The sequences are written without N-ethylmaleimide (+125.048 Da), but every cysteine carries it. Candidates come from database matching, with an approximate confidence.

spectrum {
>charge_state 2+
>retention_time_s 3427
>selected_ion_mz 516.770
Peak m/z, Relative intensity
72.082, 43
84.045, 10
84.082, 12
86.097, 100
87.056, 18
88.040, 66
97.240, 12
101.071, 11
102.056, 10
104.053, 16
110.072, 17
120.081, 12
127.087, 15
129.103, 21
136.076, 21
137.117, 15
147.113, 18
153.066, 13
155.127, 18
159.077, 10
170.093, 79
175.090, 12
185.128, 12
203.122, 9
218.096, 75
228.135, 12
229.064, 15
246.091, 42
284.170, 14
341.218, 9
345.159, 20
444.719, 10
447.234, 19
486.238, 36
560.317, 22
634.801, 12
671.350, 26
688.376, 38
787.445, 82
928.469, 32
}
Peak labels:
155.127	y1
284.170	y2
447.234	y3
560.317	y4
688.376	y5
787.445	y6
246.091	b2
345.159	b3
137.117	y1-H2O
671.350	y5-NH3
229.064	b2-NH3
87.056	a1
218.096	a2
228.135	VQ internal
341.218	VQL internal
72.082	imm. V
84.045	imm. E-H2O
86.097	imm. L/I
101.071	imm. Q
102.056	imm. E
104.053	imm. M
136.076	imm. Y
Candidate peptides:
  NMVQLYEK[+8.0142] (prob. 99%)
Modified residues: a heavy SILAC label on K8
Elemental formula: C39[13C]6H73N9[15N]2O14S
Theoretical neutral mass: 1031.5201 Da
Matched intensity: 61%
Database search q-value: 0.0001
Precursor neutral mass: 1031.525 Da

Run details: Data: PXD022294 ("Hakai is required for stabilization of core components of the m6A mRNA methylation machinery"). Species sampled: Drosophila melanogaster. Digestion enzyme: trypsin. Setup: Q Exactive Plus, HCD.